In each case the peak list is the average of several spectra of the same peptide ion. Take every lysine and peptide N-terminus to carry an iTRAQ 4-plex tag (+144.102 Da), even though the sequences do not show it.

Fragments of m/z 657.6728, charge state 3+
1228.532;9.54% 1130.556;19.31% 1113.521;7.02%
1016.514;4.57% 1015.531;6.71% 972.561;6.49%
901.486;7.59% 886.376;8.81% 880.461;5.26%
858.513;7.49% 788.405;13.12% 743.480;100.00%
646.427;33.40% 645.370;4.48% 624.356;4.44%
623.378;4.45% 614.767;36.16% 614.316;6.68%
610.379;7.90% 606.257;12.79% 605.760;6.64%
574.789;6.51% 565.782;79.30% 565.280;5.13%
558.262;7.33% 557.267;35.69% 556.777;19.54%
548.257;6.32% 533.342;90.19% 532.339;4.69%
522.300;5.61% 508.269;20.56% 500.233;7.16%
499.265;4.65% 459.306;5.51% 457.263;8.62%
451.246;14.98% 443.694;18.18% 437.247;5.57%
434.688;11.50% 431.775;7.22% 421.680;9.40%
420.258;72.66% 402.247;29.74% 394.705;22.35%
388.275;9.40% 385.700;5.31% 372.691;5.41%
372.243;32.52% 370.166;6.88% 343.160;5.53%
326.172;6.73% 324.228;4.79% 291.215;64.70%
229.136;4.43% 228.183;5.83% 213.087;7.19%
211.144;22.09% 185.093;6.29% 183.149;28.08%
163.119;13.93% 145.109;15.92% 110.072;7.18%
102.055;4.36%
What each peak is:
102.055 imm. E
145.109 tag ion
183.149 int. PL-CO
185.093 int. DP-CO
211.144 int. PL
213.087 int. DP
229.136 b3-H3PO4++
291.215 y1
324.228 int. PLI
326.172 int. DPL
343.160 int. LND
370.166 b5-H2O++
372.243 y5++
394.705 b6-H3PO4++
402.247 y2-H2O
420.258 y2
434.688 b6-H2O++
443.694 b6++
451.246 b7-H3PO4++
457.263 b3-H3PO4
500.233 b7++
508.269 b8-H3PO4++
533.342 y3
548.257 b8-H2O++
557.267 b8++
565.782 b9-H3PO4++
605.760 b9-H2O++
606.257 b9-NH3++
614.316 b10-H3PO4++
614.767 b9++
646.427 y4
743.480 y5
788.405 b6-H3PO4
858.513 y6
886.376 b6
901.486 b7-H3PO4
972.561 y7
1015.531 b8-H3PO4
1113.521 b8
1130.556 b9-H3PO4
1228.532 b9
Candidate sequences:
1. SRS[Phospho]TTELNDPLIEK (prob. 55%)
2. S[Phospho]RSTTELNDPLIEK (prob. 40%)

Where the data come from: The analysed material came from Mus musculus. Fragmentation mode: HCD.